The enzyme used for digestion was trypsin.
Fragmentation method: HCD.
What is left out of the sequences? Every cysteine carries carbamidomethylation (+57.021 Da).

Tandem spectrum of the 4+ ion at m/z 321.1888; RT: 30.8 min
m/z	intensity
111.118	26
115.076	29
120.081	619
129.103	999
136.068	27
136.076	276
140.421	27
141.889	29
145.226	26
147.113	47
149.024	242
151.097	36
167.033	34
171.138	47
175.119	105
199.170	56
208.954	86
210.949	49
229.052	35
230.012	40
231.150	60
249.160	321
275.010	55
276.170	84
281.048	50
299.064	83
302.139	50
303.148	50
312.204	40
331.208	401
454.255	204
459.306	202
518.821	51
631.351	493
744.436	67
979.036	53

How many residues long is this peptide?
The peptide has 11 residues.

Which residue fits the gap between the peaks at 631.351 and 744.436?
Spacing 113.085 -> leucine or isoleucine (L/I), residue mass 113.084.

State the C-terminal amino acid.
R (arginine).

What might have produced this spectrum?
VFKYLGDKGVR
Confidence: confident, 99%
Runners-up: nothing close

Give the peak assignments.
y1 = 175.119, y3 = 331.208, y4 = 459.306, y6 = 631.351, y7 = 744.436, y8++ = 454.255, internal FK = 276.170, immonium F = 120.081, immonium Y = 136.076

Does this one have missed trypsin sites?
2 left uncut: after K3 and K8.

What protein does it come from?
Pyridoxal phosphate phosphatase PHOSPHO2 (PHOSPHO2, Q8TCD6), residues 51 to 61.